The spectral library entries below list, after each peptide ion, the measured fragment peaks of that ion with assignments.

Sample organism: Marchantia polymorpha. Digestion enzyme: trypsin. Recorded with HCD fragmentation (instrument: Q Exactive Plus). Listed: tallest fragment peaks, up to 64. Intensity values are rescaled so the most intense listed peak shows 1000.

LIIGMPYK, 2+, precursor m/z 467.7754
1) 104.053/41 "immonium M"
2) 120.081/53
3) 129.102/44 "y1-H2O"
4) 130.086/23 "y1-NH3"
5) 136.075/13 "immonium Y"
6) 143.117/13 "internal IG-CO"
7) 147.113/92 "y1"
8) 171.112/22 "internal IG"
9) 175.118/20
10) 199.180/1000 "a2"
11) 219.149/13
12) 227.153/17
13) 227.175/301 "b2"
14) 233.128/72
15) 261.122/105 "y4-NH3++"
16) 279.133/22
17) 284.198/18 "internal IIG"
18) 286.120/15 "internal GMP"
19) 292.165/11 "y2-H2O"
20) 302.154/20 "internal IGM"
21) 310.175/65 "y2"
22) 389.218/52 "y3-H2O"
23) 399.206/26 "internal IGMP"
24) 407.228/676 "y3"
25) 421.190/11
26) 431.231/11
27) 449.186/11 "internal GMPY"
28) 486.270/12
29) 520.258/15 "y4-H2O"
30) 533.304/15
31) 534.302/23
32) 538.268/73 "y4"
33) 562.263/17
34) 595.288/275 "y5"
35) 646.381/15
36) 647.387/27
37) 648.391/48
38) 686.412/13
39) 687.408/19
40) 708.372/811 "y6"
41) 821.459/81 "y7"
42) 822.453/21
Probability: 99%

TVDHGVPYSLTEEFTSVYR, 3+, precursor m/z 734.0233
1) 102.055/162 "immonium E"
2) 120.081/608 "immonium F"
3) 129.102/140
4) 136.075/219 "immonium Y"
5) 147.113/98
6) 159.092/75
7) 173.128/152 "a2"
8) 175.119/228 "y1"
9) 185.165/68
10) 197.128/107 "internal VP"
11) 201.122/87 "b2"
12) 203.102/132 "internal TE-CO"
13) 215.139/102 "internal LT"
14) 219.149/260
15) 231.096/220 "internal TE"
16) 233.128/144 "internal PY-CO"
17) 247.143/192
18) 249.124/86 "internal FT"
19) 249.159/78
20) 259.089/80
21) 261.124/72 "internal PY"
22) 272.171/151
23) 277.118/90 "internal EF"
24) 284.160/149
25) 330.144/115 "internal PYS-H2O"
26) 338.182/223 "y2"
27) 348.154/102 "internal PYS"
28) 353.678/70 "b7++"
29) 360.139/108 "internal TEE"
30) 376.185/131
31) 437.248/118 "y3"
32) 469.721/114 "b9-H2O++"
33) 478.726/134 "b9++"
34) 510.230/162 "b5"
35) 524.282/455 "y4"
36) 526.267/66 "b10-H2O++"
37) 534.302/69
38) 544.273/94
39) 576.787/106 "b11-H2O++"
40) 581.303/141 "a6"
41) 585.358/71
42) 585.791/128 "b11++"
43) 591.283/78 "b6-H2O"
44) 609.298/1000 "b6"
45) 625.329/597 "y5"
46) 772.397/691 "y6"
47) 774.392/67
48) 799.858/94
49) 856.395/119
50) 869.415/228 "b8"
51) 883.433/81 "y7-H2O"
52) 901.440/690 "y7"
53) 938.432/308 "b9-H2O"
54) 956.449/211 "b9"
55) 978.495/67
56) 1012.481/75 "y8-H2O"
57) 1030.482/485 "y8"
58) 1051.512/123 "b10-H2O"
59) 1069.526/160 "b10"
60) 1093.524/78
61) 1113.524/68 "y9-H2O"
62) 1131.528/396 "y9"
63) 1152.568/83 "b11-H2O"
64) 1428.647/65
Probability: 99%

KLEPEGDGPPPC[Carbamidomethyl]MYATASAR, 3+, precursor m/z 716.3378
1) 101.071/166
2) 102.055/193 "immonium E"
3) 104.053/252 "immonium M"
4) 110.071/238
5) 115.086/252
6) 129.102/694
7) 130.065/165
8) 130.086/139
9) 130.423/131
10) 136.075/720 "immonium Y"
11) 147.112/382
12) 158.091/151 "y1-NH3"
13) 159.091/203
14) 175.119/765 "y1"
15) 178.052/145
16) 217.064/239
17) 226.118/196
18) 228.134/202
19) 244.164/219
20) 248.161/163
21) 256.145/187
22) 262.084/596
23) 284.138/177
24) 292.127/152
25) 300.674/218
26) 315.163/134
27) 333.186/143 "y3"
28) 371.228/339 "b3"
29) 425.147/642
30) 451.158/139
31) 480.171/141
32) 505.271/501 "y5"
33) 564.247/159 "y10++"
34) 576.310/604 "y6"
35) 577.301/137
36) 600.342/410
37) 612.776/383 "y11++"
38) 636.299/172
39) 659.318/280
40) 667.298/238
41) 699.300/201
42) 706.838/567
43) 710.301/146
44) 739.364/523 "y7"
45) 770.850/257
46) 771.351/667
47) 808.350/182
48) 826.391/1000 "b8"
49) 844.398/246
50) 861.384/208
51) 870.404/392 "y8"
52) 923.427/226
53) 943.434/223
54) 944.458/187
55) 953.219/161
56) 1045.499/159
57) 1060.479/234
58) 1081.474/139
59) 1127.493/651 "y10"
60) 1147.503/449
61) 1224.534/290 "y11"
62) 1430.613/356
63) 1895.378/160
64) 1897.361/164
Probability: 99%

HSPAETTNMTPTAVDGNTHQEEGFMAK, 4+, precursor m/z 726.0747
1) 101.824/53
2) 104.053/334 "immonium M"
3) 110.071/184 "immonium H"
4) 120.081/71 "immonium F"
5) 129.102/160 "y1-H2O"
6) 130.086/62 "y1-NH3"
7) 147.112/133 "y1"
8) 171.112/77 "internal AV"
9) 181.097/78 "internal TP-H2O"
10) 199.108/105 "internal TP"
11) 216.098/74 "internal TN"
12) 218.150/133 "y2"
13) 225.098/279 "b2"
14) 252.134/83 "internal PTA-H2O"
15) 270.145/97 "internal PTA"
16) 341.218/79
17) 344.654/157
18) 349.190/84 "y3"
19) 353.660/141 "b7-H2O++"
20) 369.212/95 "internal PTAV"
21) 401.676/55
22) 410.681/102 "b8-H2O++"
23) 484.238/98 "internal PTAVD"
24) 485.204/136 "b9++"
25) 504.210/60
26) 513.223/57
27) 518.210/66
28) 522.230/149 "b5"
29) 526.725/65 "b10-H2O++"
30) 527.220/52 "b10-NH3++"
31) 535.730/164 "b10++"
32) 553.278/77 "y5"
33) 605.263/84 "b6-H2O"
34) 611.276/238 "y17+++"
35) 623.278/89 "b6"
36) 674.797/123 "y12++"
37) 706.314/124 "b7-H2O"
38) 717.326/55
39) 721.572/77 "prec-H2O++++"
40) 724.322/74 "b7"
41) 732.314/130 "y13++"
42) 742.319/56
43) 781.847/218 "y14++"
44) 808.357/74 "y15-H2O++"
45) 811.359/57 "y7"
46) 817.363/287 "y15++"
47) 820.353/106 "b8-H2O"
48) 838.366/508 "b8"
49) 858.877/77 "y16-H2O++"
50) 867.890/208 "y16++"
51) 872.874/94
52) 893.413/58
53) 907.406/111 "y17-H2O++"
54) 916.415/1000 "y17++"
55) 939.415/76 "y8"
56) 966.949/155 "y18++"
57) 967.436/103
58) 969.409/204 "b9"
59) 1052.432/63 "b10-H2O"
60) 1070.442/132 "b10"
61) 1076.474/78 "y9"
62) 1177.524/59 "y10"
63) 1348.585/66 "y12"
64) 1463.599/111 "y13"
Probability: 99%